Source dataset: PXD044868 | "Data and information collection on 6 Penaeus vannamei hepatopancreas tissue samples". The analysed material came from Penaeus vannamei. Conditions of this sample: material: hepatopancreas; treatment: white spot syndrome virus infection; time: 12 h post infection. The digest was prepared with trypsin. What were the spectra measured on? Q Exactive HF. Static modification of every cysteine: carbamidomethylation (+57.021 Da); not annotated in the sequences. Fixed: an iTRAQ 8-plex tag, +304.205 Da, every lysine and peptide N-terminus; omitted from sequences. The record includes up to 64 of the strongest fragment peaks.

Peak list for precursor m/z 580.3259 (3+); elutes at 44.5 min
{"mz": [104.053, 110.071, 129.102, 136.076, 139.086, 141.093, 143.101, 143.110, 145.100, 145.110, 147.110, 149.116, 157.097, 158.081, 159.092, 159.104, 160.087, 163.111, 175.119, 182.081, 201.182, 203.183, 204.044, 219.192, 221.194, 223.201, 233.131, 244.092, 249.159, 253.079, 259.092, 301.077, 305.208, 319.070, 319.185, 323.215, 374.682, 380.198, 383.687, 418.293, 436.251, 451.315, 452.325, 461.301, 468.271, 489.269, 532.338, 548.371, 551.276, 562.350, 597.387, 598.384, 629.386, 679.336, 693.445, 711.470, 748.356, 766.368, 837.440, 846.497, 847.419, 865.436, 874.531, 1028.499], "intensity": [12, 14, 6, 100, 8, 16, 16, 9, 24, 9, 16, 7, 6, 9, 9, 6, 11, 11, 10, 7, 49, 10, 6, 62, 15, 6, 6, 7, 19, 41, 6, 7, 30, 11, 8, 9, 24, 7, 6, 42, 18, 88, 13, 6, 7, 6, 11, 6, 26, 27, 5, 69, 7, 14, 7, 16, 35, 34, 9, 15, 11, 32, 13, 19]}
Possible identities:
1. MDQSVYIFK	99%
Modified residues: only the fixed ones
Theoretical neutral mass: 1737.9585 Da
Precursor error: -1.5 ppm
Matched intensity: 43%
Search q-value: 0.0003
Source protein: Adenylyl cyclase-associated protein (C7M84_004819, A0A3R7PMB6)
Protein positions: 413-421
Neutral mass: 1737.956 Da
Residues the ladder does not order: none
What each peak is: 451.315 y1 | 598.384 y2 | 711.470 y3 | 874.531 y4 | 436.251 b1 | 551.276 b2 | 679.336 b3 | 766.368 b4 | 865.436 b5 | 1028.499 b6 | 748.356 b4-18 | 847.419 b5-18 | 837.440 a5 | 244.092 internal DQ | 104.053 Imm-M | 136.076 Imm-Y